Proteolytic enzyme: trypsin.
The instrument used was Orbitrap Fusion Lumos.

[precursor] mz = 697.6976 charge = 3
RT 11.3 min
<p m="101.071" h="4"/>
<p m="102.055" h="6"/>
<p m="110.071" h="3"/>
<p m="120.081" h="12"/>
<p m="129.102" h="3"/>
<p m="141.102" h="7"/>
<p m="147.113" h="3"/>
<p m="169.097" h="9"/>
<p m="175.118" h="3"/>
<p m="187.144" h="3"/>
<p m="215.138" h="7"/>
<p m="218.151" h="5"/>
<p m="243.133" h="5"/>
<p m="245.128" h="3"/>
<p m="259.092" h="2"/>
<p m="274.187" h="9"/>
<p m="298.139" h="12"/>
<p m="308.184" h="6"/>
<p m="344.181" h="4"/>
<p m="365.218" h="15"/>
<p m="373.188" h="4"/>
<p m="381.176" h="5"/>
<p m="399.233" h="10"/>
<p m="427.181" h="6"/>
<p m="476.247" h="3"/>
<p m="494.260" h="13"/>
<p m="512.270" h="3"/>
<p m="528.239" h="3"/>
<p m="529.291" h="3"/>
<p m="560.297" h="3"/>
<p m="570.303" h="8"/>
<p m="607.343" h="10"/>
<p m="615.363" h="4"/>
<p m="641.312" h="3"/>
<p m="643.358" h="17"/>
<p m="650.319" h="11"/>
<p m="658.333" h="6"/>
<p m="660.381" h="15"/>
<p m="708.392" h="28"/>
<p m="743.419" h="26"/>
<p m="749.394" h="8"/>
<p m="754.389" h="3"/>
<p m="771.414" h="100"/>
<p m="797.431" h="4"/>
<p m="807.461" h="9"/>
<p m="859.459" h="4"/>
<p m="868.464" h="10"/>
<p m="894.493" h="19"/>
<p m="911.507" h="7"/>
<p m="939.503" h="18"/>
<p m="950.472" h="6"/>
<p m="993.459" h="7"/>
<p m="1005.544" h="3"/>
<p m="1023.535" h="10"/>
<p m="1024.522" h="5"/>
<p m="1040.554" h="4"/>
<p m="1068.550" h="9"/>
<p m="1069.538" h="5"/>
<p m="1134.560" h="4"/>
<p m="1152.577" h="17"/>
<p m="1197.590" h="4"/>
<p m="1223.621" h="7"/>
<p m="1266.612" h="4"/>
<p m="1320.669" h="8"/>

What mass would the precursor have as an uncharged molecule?
Mass (neutral) 2090.071 Da, computed as (m/z − 1.00728) × 3.

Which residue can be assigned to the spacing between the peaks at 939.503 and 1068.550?
Difference 129.047, in line with glutamate (E) (residue mass 129.043).

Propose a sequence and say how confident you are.
LERPFQPAEESVTLEFAK, probability 99%

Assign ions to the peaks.
147.113	y1
218.151	y2
365.218	y3
494.260	y4
607.343	y5
708.392	y6
807.461	y7
894.493	y8
1023.535	y9
512.270	y9(2+)
1152.577	y10
1223.621	y11
1320.669	y12
243.133	b2
399.233	b3
643.358	b5
771.414	b6
868.464	b7
939.503	b8
1068.550	b9
1197.590	b10
129.102	y1-H2O
476.247	y4-H2O
1134.560	y10-H2O
754.389	b6-NH3
1266.612	b11-H2O
215.138	a2
615.363	a5
743.419	a6
911.507	a8
1040.554	a9
141.102	int PA-CO
169.097	int PA
245.128	int PF
259.092	int EE
298.139	int PAE
344.181	int TLE
373.188	int PFQ
427.181	int PAEE
529.291	int RPFQ
101.071	imm(Q)
102.055	imm(E)
120.081	imm(F)

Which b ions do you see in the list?
b2, b3, b5, b6, b7, b8, b9 and b10.

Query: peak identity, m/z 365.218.
mz=365.218; ion=y3; description=the last 3 residues (FAK), charge 1+

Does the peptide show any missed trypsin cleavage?
No, none.

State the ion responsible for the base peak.
m/z 771.414, ion b6, the first 6 residues (LERPFQ), charge 1+.